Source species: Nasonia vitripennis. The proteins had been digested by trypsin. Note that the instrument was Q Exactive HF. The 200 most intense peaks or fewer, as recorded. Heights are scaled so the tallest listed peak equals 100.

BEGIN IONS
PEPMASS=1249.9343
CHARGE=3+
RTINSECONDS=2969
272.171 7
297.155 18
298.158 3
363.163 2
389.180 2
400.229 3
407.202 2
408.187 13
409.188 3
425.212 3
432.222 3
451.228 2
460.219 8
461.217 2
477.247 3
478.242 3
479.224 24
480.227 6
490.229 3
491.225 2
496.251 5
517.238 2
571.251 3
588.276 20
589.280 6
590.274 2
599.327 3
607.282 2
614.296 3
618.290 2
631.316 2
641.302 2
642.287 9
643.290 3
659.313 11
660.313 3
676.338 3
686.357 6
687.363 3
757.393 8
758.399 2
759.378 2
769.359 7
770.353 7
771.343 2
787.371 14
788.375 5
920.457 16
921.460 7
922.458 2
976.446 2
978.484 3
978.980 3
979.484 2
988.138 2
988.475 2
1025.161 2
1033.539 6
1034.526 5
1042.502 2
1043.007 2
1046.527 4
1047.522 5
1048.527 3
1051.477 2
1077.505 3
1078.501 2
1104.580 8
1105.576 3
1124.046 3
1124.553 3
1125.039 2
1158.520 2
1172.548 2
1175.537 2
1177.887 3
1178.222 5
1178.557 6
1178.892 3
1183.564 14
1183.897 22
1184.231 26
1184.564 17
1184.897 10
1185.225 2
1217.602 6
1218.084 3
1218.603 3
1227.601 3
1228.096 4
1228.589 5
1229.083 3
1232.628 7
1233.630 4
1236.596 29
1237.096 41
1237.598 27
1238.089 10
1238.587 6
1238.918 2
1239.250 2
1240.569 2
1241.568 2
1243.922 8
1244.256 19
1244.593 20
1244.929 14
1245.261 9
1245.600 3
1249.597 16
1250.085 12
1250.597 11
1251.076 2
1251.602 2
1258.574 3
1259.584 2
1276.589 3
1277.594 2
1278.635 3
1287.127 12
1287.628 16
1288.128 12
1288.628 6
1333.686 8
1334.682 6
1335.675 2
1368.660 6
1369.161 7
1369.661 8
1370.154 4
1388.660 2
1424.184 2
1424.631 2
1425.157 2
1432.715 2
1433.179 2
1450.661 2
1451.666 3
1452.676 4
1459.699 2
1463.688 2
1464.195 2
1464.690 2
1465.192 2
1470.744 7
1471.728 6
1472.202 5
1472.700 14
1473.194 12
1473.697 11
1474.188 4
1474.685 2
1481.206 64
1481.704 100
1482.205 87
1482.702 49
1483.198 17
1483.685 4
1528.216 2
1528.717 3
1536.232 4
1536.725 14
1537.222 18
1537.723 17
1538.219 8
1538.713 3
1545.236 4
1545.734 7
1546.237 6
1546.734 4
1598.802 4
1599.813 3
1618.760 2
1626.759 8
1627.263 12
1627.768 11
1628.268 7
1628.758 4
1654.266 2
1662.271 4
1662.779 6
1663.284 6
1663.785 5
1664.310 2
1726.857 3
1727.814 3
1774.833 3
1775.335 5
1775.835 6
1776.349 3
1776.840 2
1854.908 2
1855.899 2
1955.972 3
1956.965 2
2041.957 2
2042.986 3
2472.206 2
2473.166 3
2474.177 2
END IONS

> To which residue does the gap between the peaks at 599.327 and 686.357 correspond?
The gap equals 87.030 and corresponds to serine (S), which has a residue mass of 87.032.

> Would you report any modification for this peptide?
Nope.

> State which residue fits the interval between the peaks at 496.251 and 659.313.
The interval measures 163.062 and matches tyrosine (Y), residue mass 163.063.

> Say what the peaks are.
| m/z | ion |
|---|---|
| 272.17 | y(2) |
| 297.16 | b(3) |
| 298.16 | b(3) iso1 |
| 363.16 | int. QAY |
| 389.18 | int. YQP |
| 400.23 | y(3) |
| 407.20 | b(4)-H2O |
| 408.19 | b(4)-NH3 |
| 409.19 | b(4)-NH3 iso1 |
| 425.21 | b(4) |
| 460.22 | int. PQAY |
| 461.22 | int. PQAY iso1 |
| 478.24 | b(5)-H2O |
| 479.22 | b(5)-NH3 |
| 480.23 | b(5)-NH3 iso1 |
| 490.23 | int. PQYT |
| 491.23 | int. QAYQ |
| 496.25 | b(5) |
| 517.24 | int. YQPQ |
| 588.28 | int. PQAYQ |
| 589.28 | int. PQAYQ iso1 |
| 599.33 | y(5) |
| 618.29 | int. PQYQT |
| 631.32 | a(6) |
| 641.30 | b(6)-H2O |
| 642.29 | b(6)-NH3 |
| 643.29 | b(6)-NH3 iso1 |
| 659.31 | b(6) |
| 660.31 | b(6) iso1 |
| 686.36 | y(6) |
| 687.36 | y(6) iso1 |
| 757.39 | y(7) |
| 758.40 | y(7) iso1 |
| 759.38 | a(7) |
| 769.36 | b(7)-H2O |
| 770.35 | b(7)-NH3 |
| 787.37 | b(7) |
| 788.38 | b(7) iso1 |
| 920.46 | y(8) |
| 921.46 | y(8) iso1 |
| 922.46 | y(8) iso2 |
| 978.48 | y(17) 2+ |
| 978.98 | y(17) 2+ iso1 |
| 979.48 | y(17) 2+ iso2 |
| 1033.54 | y(9) |
| 1042.50 | y(18) 2+ |
| 1043.01 | y(18) 2+ iso1 |
| 1104.58 | y(10) |
| 1105.58 | y(10) iso1 |
| 1124.05 | y(19) 2+ |
| 1124.55 | y(19) 2+ iso1 |
| 1158.52 | b(10)-NH3 |
| 1175.54 | b(10) |
| 1183.56 | y(30) 3+ |
| 1183.90 | y(30) 3+ iso1 |
| 1184.23 | y(30) 3+ iso2 |
| 1184.56 | y(30) 3+ iso3 |
| 1227.60 | y(21)-H2O 2+ |
| 1228.10 | y(21)-H2O 2+ iso1 |
| 1228.59 | y(21)-H2O 2+ iso2 |
| 1229.08 | y(21)-H2O 2+ iso3 |
| 1232.63 | y(11) |
| 1233.63 | y(11) iso1 |
| 1236.60 | y(21) 2+ |
| 1237.10 | y(21) 2+ iso1 |
| 1237.60 | y(21) 2+ iso2 |
| 1238.09 | y(21) 2+ iso3 |
| 1243.92 | parent-H2O 3+ |
| 1244.26 | parent-H2O 3+ iso1 |
| 1244.59 | parent-H2O 3+ iso2 |
| 1244.93 | parent-H2O 3+ iso3 |
| 1258.57 | b(21) 2+ |
| 1276.59 | b(11) |
| 1277.59 | b(11) iso1 |
| 1287.13 | y(22) 2+ |
| 1287.63 | y(22) 2+ iso1 |
| 1288.13 | y(22) 2+ iso2 |
| 1288.63 | y(22) 2+ iso3 |
| 1333.69 | y(12) |
| 1334.68 | y(12) iso1 |
| 1335.68 | y(12) iso2 |
| 1368.66 | y(23) 2+ |
| 1369.16 | y(23) 2+ iso1 |
| 1369.66 | y(23) 2+ iso2 |
| 1370.15 | y(23) 2+ iso3 |
| 1424.18 | y(24)-NH3 2+ |
| 1470.74 | y(13) |
| 1472.20 | y(25)-H2O 2+ |
| 1472.70 | y(25)-NH3 2+ |
| 1473.19 | y(25)-NH3 2+ iso1 |
| 1473.70 | y(25)-NH3 2+ iso2 |
| 1474.19 | y(25)-NH3 2+ iso3 |
| 1481.21 | y(25) 2+ |
| 1481.70 | y(25) 2+ iso1 |
| 1482.21 | y(25) 2+ iso2 |
| 1482.70 | y(25) 2+ iso3 |
| 1536.23 | y(26)-H2O 2+ |
| 1536.73 | y(26)-NH3 2+ |
| 1537.22 | y(26)-NH3 2+ iso1 |
| 1537.72 | y(26)-NH3 2+ iso2 |
| 1538.22 | y(26)-NH3 2+ iso3 |
| 1545.24 | y(26) 2+ |
| 1545.73 | y(26) 2+ iso1 |
| 1546.24 | y(26) 2+ iso2 |
| 1546.73 | y(26) 2+ iso3 |
| 1598.80 | y(14) |
| 1599.81 | y(14) iso1 |
| 1626.76 | y(27) 2+ |
| 1627.26 | y(27) 2+ iso1 |
| 1627.77 | y(27) 2+ iso2 |
| 1628.27 | y(27) 2+ iso3 |
| 1662.27 | y(28) 2+ |
| 1662.78 | y(28) 2+ iso1 |
| 1663.28 | y(28) 2+ iso2 |
| 1663.79 | y(28) 2+ iso3 |
| 1726.86 | y(15) |
| 1774.83 | y(30) 2+ |
| 1775.34 | y(30) 2+ iso1 |
| 1775.84 | y(30) 2+ iso2 |
| 1776.35 | y(30) 2+ iso3 |
| 1854.91 | y(16) |
| 1855.90 | y(16) iso1 |
| 1955.97 | y(17) |
| 1956.97 | y(17) iso1 |
| 2472.21 | y(21) |

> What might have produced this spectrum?
QAPQAYQPQYTPQYQTQQQHTQAIYASAQQPR (prob. 99%)